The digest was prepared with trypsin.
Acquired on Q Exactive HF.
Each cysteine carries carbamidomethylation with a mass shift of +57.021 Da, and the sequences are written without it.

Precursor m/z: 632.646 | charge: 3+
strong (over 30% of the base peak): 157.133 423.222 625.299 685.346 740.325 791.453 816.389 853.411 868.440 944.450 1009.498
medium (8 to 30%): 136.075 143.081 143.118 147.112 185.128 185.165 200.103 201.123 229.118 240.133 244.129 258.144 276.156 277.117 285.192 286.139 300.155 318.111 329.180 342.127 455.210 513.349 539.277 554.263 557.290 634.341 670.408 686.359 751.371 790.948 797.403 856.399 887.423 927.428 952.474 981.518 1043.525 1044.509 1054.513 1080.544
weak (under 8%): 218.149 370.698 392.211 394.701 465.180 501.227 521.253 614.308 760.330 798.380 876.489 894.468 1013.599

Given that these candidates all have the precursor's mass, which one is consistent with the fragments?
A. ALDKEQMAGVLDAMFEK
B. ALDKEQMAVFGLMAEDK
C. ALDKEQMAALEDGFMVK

Option A. The number of matched b and y ions is 19 for A, 10 for B and 10 for C.

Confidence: 0.99
Fragment ions: y1 (147.112), y2 (276.156), y3 (423.222), y4 (554.263), y5 (625.299), y6 (740.325), y7 (853.411), y8 (952.474), y9 (1009.498), y10 (1080.544), y15^2 (856.399), b2 (185.128), b3 (300.155), b5 (557.290), b6 (685.346), b7 (816.389), b8 (887.423), b9 (944.450), b10 (1043.525), y2-18 (258.144), b5-18 (539.277), b7-18 (798.380), b9-17 (927.428), a2 (157.133), internal-LD-28 (201.123), internal-LD (229.118), internal-DK (244.129), internal-FE (277.117), internal-DAM (318.111), internal-DAMF (465.180), internal-DKEQ (501.227)